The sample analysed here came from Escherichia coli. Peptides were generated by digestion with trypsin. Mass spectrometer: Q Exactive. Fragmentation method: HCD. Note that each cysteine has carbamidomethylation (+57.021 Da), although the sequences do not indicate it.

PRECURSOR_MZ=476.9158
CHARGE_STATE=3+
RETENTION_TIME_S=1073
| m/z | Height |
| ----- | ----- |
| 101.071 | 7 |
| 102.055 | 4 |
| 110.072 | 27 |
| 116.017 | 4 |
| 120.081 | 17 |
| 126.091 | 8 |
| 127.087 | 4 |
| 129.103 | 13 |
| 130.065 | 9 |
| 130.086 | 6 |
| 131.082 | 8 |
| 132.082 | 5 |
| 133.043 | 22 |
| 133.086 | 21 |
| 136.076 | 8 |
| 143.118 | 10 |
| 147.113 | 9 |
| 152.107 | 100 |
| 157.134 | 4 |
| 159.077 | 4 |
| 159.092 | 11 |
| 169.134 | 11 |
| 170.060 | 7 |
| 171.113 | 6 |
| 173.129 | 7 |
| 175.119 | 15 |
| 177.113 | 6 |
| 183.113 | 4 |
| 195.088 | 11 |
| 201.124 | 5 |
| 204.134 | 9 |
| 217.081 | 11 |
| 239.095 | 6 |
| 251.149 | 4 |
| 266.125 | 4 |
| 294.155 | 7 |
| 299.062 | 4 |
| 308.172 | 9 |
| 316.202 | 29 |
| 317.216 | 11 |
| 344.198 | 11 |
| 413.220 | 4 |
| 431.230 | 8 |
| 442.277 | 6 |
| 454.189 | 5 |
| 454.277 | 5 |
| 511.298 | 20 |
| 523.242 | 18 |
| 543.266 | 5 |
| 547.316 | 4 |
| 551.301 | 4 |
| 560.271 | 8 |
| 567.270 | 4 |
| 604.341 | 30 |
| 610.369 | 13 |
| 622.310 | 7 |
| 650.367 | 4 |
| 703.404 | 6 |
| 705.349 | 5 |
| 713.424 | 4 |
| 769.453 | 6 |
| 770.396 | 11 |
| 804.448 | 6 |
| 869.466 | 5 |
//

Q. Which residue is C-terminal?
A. Lysine, written K.

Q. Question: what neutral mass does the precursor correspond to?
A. The value is 1427.726 Da, the product of (m/z − 1.00728) and 3.

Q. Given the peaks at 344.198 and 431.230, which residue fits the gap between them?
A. Spacing 87.032 -> serine (S), residue mass 87.032.

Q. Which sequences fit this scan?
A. K[Crotonyl]FSEVCVGHLGK [confident, 99%]

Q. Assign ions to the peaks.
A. immonium E = 102.055; immonium H = 110.072; immonium F = 120.081; y1-H2O = 129.103; y1-NH3 = 130.086; immonium C(cam) = 133.043; y1 = 147.113; a1 = 169.134; y2 = 204.134; internal VGH = 294.155; internal GHL = 308.172; a2 = 316.202; y3 = 317.216; b2 = 344.198; b3-H2O = 413.220; b3 = 431.230; internal CVGH = 454.189; y4 = 454.277; y5 = 511.298; b4 = 560.271; y6 = 610.369; y7 = 770.396; y8 = 869.466